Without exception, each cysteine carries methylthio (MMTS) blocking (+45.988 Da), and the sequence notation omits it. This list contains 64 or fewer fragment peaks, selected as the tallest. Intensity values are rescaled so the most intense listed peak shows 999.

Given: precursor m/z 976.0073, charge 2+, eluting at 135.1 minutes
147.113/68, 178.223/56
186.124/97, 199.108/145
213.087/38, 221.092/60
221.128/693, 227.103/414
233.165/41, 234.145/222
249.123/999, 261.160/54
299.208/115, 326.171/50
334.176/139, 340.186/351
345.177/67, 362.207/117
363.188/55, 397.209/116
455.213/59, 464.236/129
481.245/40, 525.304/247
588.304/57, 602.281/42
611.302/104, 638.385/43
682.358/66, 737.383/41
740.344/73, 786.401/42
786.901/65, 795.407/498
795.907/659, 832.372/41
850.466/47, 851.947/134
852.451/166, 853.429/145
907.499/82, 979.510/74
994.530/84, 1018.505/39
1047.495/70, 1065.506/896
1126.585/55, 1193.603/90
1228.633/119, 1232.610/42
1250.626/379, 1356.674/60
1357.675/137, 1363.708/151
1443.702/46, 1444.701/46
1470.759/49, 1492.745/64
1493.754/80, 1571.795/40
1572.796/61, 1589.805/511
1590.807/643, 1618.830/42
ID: TFLPELGKPDIEFTESK
Match confidence: 99%
Modifications: none; Molecular formula: C90H139N19O29; Precursor mass error: +0.7 ppm; Matched intensity: 88%; Bond coverage: 14 of 16; Source protein: Nuclear receptor corepressor 2 (Ncor2, Q9WU42); Residues: 90-106; Protein's organism: Mus musculus; Neutral mass: 1950.000 Da; Order not fixed by the main ion series: T1-F2, P9-D10
Labelled peaks: 147.113 is y1; 234.145 is y2; 363.188 is y3; 464.236 is y4; 611.302 is y5; 740.344 is y6; 853.429 is y7; 1065.506 is y9; 1193.603 is y10; 1250.626 is y11; 1363.708 is y12; 682.358 is y12++; 1492.745 is y13; 1589.805 is y14; 795.407 is y14++; 851.947 is y15++; 249.123 is b2; 362.207 is b3; 588.304 is b5; 345.177 is y3-H2O; 1047.495 is y9-H2O; 1232.610 is y11-H2O; 1470.759 is b13-NH3; 1571.795 is b14-NH3; 786.401 is b14-NH3++; 221.128 is a2; 186.124 is int GK; 199.108 is int PE-CO; 213.087 is int PD; 227.103 is int PE; 233.165 is int FL-CO; 261.160 is int FL; 299.208 is int LGK; 326.171 is int PDI; 340.186 is int LPE; 397.209 is int PELG; 455.213 is int PDIE; 525.304 is int PELGK; 602.281 is int PDIEF; 786.901 is b14-NH3++ 13C; 795.907 is y14++ 13C; 852.451 is y15++ 13C; 1493.754 is y13 13C; 1572.796 is b14-NH3 13C; 1590.807 is y14 13C

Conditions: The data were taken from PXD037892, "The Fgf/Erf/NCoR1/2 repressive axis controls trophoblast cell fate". This one is from Mus musculus. Sample details: strain: TSGFP trophoblast stem cell line; material: trophoblast stem cells; genotype: Tbl1x-3xFlag overexpression; treatment: PD0325901; dose: 3 µM; extract: anti-FLAG co-immunoprecipitation of nuclear extract, on-bead digest; method: Orbitrap Fusion Lumos. Digestion of the proteins employed trypsin. MS/MS fragmentation: HCD.